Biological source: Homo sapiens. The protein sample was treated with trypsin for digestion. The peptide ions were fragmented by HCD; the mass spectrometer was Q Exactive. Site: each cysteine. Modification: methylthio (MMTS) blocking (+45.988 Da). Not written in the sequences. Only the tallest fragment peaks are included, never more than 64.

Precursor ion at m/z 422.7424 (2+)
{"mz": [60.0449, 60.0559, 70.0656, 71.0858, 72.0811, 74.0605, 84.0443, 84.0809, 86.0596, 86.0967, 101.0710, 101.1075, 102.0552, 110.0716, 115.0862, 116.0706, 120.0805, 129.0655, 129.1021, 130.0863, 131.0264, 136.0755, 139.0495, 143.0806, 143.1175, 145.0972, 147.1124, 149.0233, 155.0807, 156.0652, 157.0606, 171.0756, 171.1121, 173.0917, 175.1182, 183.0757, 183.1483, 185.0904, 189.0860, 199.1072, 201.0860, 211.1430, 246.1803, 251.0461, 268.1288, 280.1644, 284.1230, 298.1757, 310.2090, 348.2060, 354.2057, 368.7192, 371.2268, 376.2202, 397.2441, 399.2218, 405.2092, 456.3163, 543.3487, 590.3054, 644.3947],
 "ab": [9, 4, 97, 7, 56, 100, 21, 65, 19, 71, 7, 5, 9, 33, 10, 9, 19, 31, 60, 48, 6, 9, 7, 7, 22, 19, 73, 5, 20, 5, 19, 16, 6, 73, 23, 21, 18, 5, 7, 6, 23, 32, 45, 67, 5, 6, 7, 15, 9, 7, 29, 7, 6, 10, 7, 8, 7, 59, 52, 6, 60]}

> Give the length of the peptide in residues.
8 residues in total.

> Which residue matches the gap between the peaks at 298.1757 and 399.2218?
Measured gap 101.0461 versus residue mass 101.0477: a match to threonine (T).

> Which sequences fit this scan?
LPSTAEVK
Conf.: fairly confident
Other possibilities: none close

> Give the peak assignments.
60.0449 = Imm-S, 70.0656 = Imm-P, 72.0811 = Imm-V, 74.0605 = Imm-T, 84.0443 = Imm-E-H2O, 84.0809 = Imm-K-NH3, 86.0967 = Imm-L/I, 101.1075 = Imm-K, 102.0552 = Imm-E, 129.1021 = y1-H2O, 130.0863 = y1-NH3, 147.1124 = y1, 183.1483 = a2, 211.1430 = b2, 246.1803 = y2, 280.1644 = b3-H2O, 298.1757 = b3, 371.2268 = a4, 399.2218 = b4

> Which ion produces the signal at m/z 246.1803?
m/z 246.1803 is due to y2, that is, the last 2 residues (VK), charge 1+.

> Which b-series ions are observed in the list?
b2, b3 and b4.

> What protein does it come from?
Nuclear factor NF-kappa-B p100 subunit (NFKB2, Q00653), residues 856 to 863.